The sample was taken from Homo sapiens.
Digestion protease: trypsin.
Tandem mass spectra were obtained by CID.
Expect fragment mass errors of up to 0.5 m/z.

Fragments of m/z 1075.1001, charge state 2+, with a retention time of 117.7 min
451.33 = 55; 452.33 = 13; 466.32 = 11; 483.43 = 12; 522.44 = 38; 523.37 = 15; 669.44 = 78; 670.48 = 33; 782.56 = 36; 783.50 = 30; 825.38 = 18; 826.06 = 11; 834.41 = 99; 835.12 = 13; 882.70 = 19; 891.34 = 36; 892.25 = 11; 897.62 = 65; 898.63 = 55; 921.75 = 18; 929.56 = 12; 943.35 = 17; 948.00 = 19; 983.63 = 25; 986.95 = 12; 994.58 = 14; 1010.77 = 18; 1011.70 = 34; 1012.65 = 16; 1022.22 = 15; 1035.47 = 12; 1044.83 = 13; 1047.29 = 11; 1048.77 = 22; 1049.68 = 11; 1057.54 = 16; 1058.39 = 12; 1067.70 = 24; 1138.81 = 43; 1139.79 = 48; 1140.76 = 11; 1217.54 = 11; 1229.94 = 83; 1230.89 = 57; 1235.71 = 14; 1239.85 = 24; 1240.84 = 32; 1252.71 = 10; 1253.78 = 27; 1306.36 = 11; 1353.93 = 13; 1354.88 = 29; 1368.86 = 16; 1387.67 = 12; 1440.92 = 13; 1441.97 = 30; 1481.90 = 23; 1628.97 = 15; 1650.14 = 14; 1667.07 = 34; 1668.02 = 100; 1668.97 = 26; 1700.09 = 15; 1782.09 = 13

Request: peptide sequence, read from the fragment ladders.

Since the precursor at m/z 1075.1001 has charge 2+, its neutral mass is 2148.186 Da.

y ions read from the C-terminal end; the starting point is water plus a proton (19.018):
y1 451.33: +432.31 = K(+304.21)
y2 522.44: +71.11 = A
y3 669.44: +147.00 = F
y4 782.56: +113.12 = L/I
y5 897.62: +115.06 = D
y6 1010.77: +113.15 = L/I
y7 1067.70: +56.93 = G
y8 1138.81: +71.11 = A
y9 1239.85: +101.04 = T
y10 1353.93: +114.08 = N
y11 1440.92: +86.99 = S
y13 1667.07: +226.15 = perhaps E + P, or L/I + L/I (order unknown)
The gap from the last y ion to the whole peptide (MH+) is 482.12, which corresponds to an open gap

With a proton (1.007) as the starting point, the b ladder from the N-terminus reads:
b(n) 483.43: +482.42 = an open gap
b(n) 1011.70: +528.27 = an open gap
b(n) 1139.79: +128.09 = perhaps Q, or A + G (order unknown)
b(n) 1252.71: +112.92 = L/I

Combined: [482.42][226.15]SNTAGLDLFAK[+304.2071]. These steps give only the mass of each gap. L is written for L/I.

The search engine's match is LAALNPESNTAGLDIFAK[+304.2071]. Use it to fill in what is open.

The gap of 482.42 is LAALN, calculated 482.285.
The gap of 226.15 is PE, calculated 226.095.
The whole peptide comes to 2148.175 Da, against 2148.186 measured.

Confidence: very high
Peak annotations: y1 451.33, y1 13C 452.33, b5-NH3 466.32, b5 483.43, y2 522.44, y2 13C 523.37, y3 669.44, y3 13C 670.48, y4 782.56, y13²⁺ 834.41, y14²⁺ 891.34, y5 897.62, b10-NH3 994.58, y6 1010.77, b10 1011.70, b10 13C 1012.65, y7 1067.70, y8 1138.81, b12 1139.79, b12 13C 1140.76, b13-NH3 1235.71, y9 1239.85, b13 1252.71, y10 1353.93, y11 1440.92, y13 1667.07